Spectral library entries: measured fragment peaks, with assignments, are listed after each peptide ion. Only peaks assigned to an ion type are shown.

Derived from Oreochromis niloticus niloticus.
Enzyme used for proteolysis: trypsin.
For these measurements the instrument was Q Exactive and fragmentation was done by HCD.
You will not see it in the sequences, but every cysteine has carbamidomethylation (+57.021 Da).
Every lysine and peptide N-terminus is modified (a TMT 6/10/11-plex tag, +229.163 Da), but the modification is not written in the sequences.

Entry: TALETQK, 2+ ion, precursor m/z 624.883
101.071 4 imm Q
230.170 100 cleaved tag
303.223 7 a1
331.217 11 b1
376.276 27 y1
402.255 10 b2
504.335 11 y2
515.339 5 b3
605.383 7 y3
615.881 10 p-H2O++
644.383 7 b4
734.424 4 y4
745.428 4 b5
918.542 5 y6
Conf.: 0.99